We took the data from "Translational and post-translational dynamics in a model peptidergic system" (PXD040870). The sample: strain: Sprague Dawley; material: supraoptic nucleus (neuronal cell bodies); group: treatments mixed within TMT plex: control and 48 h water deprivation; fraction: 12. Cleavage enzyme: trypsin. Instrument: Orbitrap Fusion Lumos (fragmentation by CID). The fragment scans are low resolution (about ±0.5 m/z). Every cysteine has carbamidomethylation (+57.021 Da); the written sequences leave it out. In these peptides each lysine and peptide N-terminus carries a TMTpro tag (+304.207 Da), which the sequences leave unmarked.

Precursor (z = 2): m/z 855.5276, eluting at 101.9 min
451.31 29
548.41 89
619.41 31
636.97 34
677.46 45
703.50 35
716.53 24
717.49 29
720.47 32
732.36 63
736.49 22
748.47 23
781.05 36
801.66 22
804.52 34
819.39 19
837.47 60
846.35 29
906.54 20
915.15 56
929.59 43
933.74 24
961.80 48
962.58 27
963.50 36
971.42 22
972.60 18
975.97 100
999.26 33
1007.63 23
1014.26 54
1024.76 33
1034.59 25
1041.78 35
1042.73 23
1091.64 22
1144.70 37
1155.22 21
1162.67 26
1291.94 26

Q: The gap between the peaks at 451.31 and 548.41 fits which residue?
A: The spacing comes out at 97.10. That corresponds to proline (P), residue mass 97.05.

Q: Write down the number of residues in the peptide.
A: It contains 10 residues.

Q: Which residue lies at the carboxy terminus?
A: Lysine (K).

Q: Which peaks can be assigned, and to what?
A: 451.31 is y1+ +K | 548.41 is y2+ +P | 619.41 is y3+ +A | 720.47 is y4+ +T | 906.54 is y5+ +W | 1007.63 is y6+ +T | 703.50 is b4+ | 804.52 is b5+ +T | 1091.64 is b7+ +WT | 1162.67 is b8+ +A | 1144.70 is b8-H2O+ | 846.35 is precursor-H2O++

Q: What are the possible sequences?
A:
1) TALLTWTAPK (confidence 99%)

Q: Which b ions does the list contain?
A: b4, b5, b7 and b8.

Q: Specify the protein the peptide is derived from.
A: Tenascin XB (Tnxb, A0A8I6AJ44), residues 4113 to 4122; it is shared, with other genes numbering 1.

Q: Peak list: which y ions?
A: y1, y2, y3, y4, y5 and y6.

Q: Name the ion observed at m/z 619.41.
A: Peak at m/z 619.41, assigned y3+: the last 3 residues (APK), charge 1+.